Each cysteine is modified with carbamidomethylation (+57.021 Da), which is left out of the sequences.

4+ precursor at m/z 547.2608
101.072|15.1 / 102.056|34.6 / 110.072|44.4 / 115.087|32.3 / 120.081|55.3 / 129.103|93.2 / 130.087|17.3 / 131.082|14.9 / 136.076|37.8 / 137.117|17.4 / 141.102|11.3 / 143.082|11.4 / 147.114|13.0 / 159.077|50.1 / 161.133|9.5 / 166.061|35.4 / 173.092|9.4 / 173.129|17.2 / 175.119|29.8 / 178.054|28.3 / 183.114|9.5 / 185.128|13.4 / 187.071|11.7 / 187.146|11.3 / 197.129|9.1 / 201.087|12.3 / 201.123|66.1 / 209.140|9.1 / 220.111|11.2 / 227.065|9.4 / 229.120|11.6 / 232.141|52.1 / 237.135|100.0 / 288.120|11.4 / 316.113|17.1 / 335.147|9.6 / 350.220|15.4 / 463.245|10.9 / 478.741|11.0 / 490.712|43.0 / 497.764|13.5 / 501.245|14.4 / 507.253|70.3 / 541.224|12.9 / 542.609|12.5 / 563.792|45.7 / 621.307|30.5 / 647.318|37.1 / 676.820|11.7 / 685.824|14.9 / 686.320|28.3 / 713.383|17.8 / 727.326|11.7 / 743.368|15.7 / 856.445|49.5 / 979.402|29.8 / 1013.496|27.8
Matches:
1. AATGEEVSAEDLGGADLHCRK (fairly high, 90%)
Modified residues: only the fixed ones
Calculated monoisotopic mass: 2185.0070 Da
Precursor error: +3.3 ppm
Share of listed intensity explained: 37%
Backbone bonds with an ion: 9 of 20
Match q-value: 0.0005
From protein: Methylcrotonoyl-CoA carboxylase beta chain, mitochondrial (MCCC2, Q9HCC0)
Location: 249-269
Assignments: {"imm E": 102.06, "imm H": 110.07, "a2": 115.09, "y1-18": 129.10, "y1-17": 130.09, "b2": 143.08, "y1": 147.11, "TGE internal": 288.12, "GEE internal": 316.11, "y3": 463.25, "y8(2+)": 478.74, "y9(2+)": 507.25, "b6-18": 541.22, "y10(2+)": 563.79, "y11(2+)": 621.31, "y12-18(2+)": 676.82, "y12(2+)": 685.82, "y5": 713.38, "b8-18": 727.33, "y9": 1013.50}

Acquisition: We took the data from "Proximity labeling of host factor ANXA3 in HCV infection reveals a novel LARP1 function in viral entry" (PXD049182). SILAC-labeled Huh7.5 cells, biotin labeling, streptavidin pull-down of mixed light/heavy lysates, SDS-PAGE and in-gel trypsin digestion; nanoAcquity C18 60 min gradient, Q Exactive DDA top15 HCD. Experimental condition: organism: Homo sapiens; hepatitis C virus; strain: Huh7.5; material: cell lysate streptavidin pull-down; extract: biotinylated proteins, streptavidin enrichment, in-gel trypsin digest. The digest was prepared with trypsin. Spectra were acquired by HCD fragmentation; the instrument was Q Exactive.